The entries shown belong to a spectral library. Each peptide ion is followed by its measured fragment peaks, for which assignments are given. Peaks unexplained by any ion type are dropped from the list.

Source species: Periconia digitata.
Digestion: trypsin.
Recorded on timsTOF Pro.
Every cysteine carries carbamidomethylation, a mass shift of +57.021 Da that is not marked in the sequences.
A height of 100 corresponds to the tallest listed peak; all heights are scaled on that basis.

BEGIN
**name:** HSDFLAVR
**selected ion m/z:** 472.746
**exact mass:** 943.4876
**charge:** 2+
# mz | Relative intensity (%) | Ion
340.121 | 1 | b3
345.219 | 2 | y3
458.300 | 4 | y4
459.195 | 2 | a4
487.186 | 2 | b4
582.263 | 1 | b5-H2O
600.277 | 3 | b5
605.370 | 23 | y5
643.314 | 1 | a6
653.307 | 2 | b6-H2O
671.310 | 6 | b6
703.374 | 1 | y6-NH3
720.397 | 34 | y6
752.371 | 1 | b7-H2O
770.373 | 2 | b7
789.422 | 5 | y7-H2O
807.430 | 100 | y7
944.486 | 82 | prec
END
ID confidence: 99%

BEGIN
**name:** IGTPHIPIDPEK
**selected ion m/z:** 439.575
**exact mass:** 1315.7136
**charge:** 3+
# mz | Relative intensity (%) | Ion
336.162 | 4 | TPH internal
373.200 | 35 | y3
445.250 | 4 | PHIP internal
474.759 | 5 | y8 2+
478.273 | 13 | a5
488.258 | 20 | b5-H2O
506.266 | 56 | b5
523.282 | 9 | y9 2+
601.314 | 7 | y5
619.347 | 3 | b6
673.363 | 23 | PHIPID internal
680.350 | 7 | y6-H2O
698.365 | 100 | y6
716.401 | 3 | b7
811.451 | 34 | y7
1203.616 | 65 | y11
END
ID confidence: 99%